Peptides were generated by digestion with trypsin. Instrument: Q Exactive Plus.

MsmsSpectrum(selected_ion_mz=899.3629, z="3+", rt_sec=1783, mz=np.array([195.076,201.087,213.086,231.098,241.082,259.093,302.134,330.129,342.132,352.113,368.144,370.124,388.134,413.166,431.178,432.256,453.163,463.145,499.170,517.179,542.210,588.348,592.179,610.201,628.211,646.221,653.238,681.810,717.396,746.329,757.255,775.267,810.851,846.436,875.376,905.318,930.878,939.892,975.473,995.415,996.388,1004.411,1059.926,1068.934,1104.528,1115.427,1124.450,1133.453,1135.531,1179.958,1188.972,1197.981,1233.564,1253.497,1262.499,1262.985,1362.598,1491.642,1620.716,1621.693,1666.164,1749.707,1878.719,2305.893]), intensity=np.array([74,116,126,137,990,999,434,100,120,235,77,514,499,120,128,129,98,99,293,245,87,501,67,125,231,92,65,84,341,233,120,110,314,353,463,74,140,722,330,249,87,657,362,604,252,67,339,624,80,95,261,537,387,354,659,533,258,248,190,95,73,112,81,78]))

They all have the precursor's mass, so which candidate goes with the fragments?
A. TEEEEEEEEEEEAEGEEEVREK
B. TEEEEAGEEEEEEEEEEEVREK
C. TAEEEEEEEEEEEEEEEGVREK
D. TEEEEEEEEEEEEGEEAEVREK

The answer is TAEEEEEEEEEEEEEEEGVREK, option C. Tally of matched b and y ions: 4 for A, 3 for B, 23 for C and 2 for D.

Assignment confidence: 0.99
Identified fragments: 201.087 [int. AE], 231.098 [int. EE-CO], 241.082 [int. EE-H2O], 259.093 [int. EE], 302.134 [b3], 330.129 [int. AEE], 370.124 [int. EEE-H2O], 388.134 [int. EEE], 413.166 [b4-H2O], 431.178 [b4], 432.256 [y3], 517.179 [int. EEEE], 542.210 [b5-H2O], 588.348 [y5], 681.810 [y11++], 717.396 [y6], 746.329 [y12++], 810.851 [y13++], 846.436 [y7], 875.376 [y14++], 930.878 [y15-H2O++], 939.892 [y15++], 975.473 [y8], 995.415 [y16-H2O++], 1004.411 [y16++], 1059.926 [y17-H2O++], 1068.934 [y17++], 1104.528 [y9], 1124.450 [y18-H2O++], 1133.453 [y18++], 1188.972 [y19-H2O++], 1197.981 [y19++], 1233.564 [y10], 1253.497 [y20-H2O++], 1262.499 [y20++], 1362.598 [y11], 1491.642 [y12], 1620.716 [y13], 1749.707 [y14]